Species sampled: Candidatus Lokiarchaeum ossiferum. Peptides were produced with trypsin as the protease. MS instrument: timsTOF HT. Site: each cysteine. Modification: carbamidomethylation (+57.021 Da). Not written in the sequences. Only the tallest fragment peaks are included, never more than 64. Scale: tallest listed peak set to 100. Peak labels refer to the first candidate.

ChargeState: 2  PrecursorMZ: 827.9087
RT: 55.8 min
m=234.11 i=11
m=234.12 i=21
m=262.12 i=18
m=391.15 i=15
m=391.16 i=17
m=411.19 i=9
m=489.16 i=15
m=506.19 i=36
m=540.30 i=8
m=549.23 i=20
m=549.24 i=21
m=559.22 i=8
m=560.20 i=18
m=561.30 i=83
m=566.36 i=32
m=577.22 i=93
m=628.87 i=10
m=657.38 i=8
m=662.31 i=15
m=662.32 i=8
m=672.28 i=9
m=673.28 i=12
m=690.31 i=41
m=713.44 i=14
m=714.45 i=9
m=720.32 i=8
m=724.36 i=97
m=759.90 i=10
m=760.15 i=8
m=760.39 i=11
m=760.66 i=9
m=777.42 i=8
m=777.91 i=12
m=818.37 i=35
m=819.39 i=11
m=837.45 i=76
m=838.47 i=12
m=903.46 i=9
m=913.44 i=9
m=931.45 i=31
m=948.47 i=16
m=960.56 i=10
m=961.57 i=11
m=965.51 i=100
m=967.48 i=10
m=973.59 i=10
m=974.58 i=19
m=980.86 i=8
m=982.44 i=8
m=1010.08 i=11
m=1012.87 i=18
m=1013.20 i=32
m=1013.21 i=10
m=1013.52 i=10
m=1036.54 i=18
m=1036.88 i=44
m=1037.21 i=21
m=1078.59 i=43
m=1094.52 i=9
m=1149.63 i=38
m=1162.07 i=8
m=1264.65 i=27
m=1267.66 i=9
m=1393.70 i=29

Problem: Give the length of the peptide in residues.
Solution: It contains 14 residues.

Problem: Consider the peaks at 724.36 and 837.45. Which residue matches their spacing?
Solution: gap=113.09; residue=leucine or isoleucine (L/I); residue mass=113.08

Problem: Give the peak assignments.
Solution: [(965.51, "y8"), (724.36, "y6"), (577.22, "b5"), (561.30, "y5"), (837.45, "y7"), (1078.59, "y9"), (690.31, "b6"), (1149.63, "y10"), (506.19, "b4"), (818.37, "b7"), (931.45, "b8"), (1393.70, "y12"), (1264.65, "y11"), (234.12, "a2"), (262.12, "b2"), (560.20, "b5-NH3"), (391.16, "b3"), (948.47, "y8-NH3"), (489.16, "b4-NH3"), (673.28, "b6-NH3"), (819.39, "precursor-NH3++"), (913.44, "b8-H2O"), (903.46, "a8"), (1094.52, "b9"), (662.32, "a6"), (559.22, "b5-H2O")]

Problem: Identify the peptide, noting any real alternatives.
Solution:
1) NFEDAIQLYSEAVR | 99%

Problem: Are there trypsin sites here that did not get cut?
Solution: None.

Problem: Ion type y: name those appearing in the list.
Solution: y5, y6, y7, y8, y9, y10, y11 and y12.